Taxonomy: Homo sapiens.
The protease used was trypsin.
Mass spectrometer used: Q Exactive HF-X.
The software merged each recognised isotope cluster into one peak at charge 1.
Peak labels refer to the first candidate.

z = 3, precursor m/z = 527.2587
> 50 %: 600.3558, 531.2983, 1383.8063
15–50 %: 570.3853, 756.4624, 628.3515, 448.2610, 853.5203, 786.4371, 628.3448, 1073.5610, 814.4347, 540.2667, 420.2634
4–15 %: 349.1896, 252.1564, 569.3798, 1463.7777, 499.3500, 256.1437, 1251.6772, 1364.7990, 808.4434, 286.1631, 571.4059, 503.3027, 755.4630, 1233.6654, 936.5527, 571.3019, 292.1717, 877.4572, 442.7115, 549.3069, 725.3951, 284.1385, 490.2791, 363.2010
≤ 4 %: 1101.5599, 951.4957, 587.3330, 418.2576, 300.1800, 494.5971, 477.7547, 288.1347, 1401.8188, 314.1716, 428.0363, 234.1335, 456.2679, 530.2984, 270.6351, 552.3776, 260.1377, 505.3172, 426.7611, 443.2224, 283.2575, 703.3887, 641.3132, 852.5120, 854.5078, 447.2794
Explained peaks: 283.2575 [y2] | 951.4957 [y7] | 292.1717 [b2] | 349.1896 [b3] | 448.2610 [b4] | 499.3500 [y4-98] | 570.3853 [y5-98] | 756.4624 [y6-98] | 853.5203 [y7-98] | 531.2983 [b5-98] | 628.3515 [b6-98] | 814.4347 [b7-98] | 420.2634 [a4] | 494.5971 [prec-98^3]
Candidates:
  R(+6.02)EGVT(+79.97)PWAS(+79.97)FK(+4.03)K(+4.03) (99%)
Modified residues: a heavy SILAC label on R1, phosphorylation on T5, phosphorylation on S9, a SILAC label on K11 and a SILAC label on K12
Formula: C59[13C]6H94[2H]8N18O23P2
Theoretical neutral mass: 1578.7544 Da
Precursor mass error: -0.1 ppm
Matched intensity: 40%
Cleavages seen: 5 of 11
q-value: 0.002
Protein match: A-kinase anchor protein 12 (AKAP12, Q02952)
Protein positions: 604-615